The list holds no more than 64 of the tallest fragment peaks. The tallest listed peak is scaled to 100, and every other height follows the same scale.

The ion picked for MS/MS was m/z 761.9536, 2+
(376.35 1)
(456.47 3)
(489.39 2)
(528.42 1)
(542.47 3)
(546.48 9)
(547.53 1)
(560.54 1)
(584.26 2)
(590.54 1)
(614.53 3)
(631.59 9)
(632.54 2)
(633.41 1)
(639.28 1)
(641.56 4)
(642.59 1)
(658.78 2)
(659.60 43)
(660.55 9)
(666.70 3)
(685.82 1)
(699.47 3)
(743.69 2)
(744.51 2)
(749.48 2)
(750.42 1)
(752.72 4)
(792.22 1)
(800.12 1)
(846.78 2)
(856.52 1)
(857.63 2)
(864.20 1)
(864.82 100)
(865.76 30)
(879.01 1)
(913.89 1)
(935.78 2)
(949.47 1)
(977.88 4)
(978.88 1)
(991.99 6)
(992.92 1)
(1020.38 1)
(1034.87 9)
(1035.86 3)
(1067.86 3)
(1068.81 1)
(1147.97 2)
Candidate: FVELGIPTPLPALR - 0.99
Chemical formula: C73H119N17O18
Monoisotopic mass: 1521.8919 Da
Precursor mass error: +0.5 ppm
Precursor neutral mass: 1521.893 Da
Peak assignments:
456.47	y4
666.70	y6
864.82	y8
977.88	y9
1034.87	y10
1147.97	y11
546.48	b5
659.60	b6
1067.86	b10
846.78	y8-H2O
641.56	b6-H2O
631.59	a6
547.53	b5 M+1
642.59	b6-H2O M+1
660.55	b6 M+1
865.76	y8 M+1
978.88	y9 M+1
1035.86	y10 M+1
1068.81	b10 M+1

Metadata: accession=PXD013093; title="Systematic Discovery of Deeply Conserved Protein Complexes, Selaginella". Sample species: Selaginella moellendorffii. Sample details: run type: fraction series; material: green tissue; extract: native protein extract, size exclusion chromatography; fraction: SEC fraction 20. Digestion: trypsin. The spectra were recorded on Orbitrap Fusion Lumos. Low-resolution MS/MS; allow 0.5 m/z on fragment masses.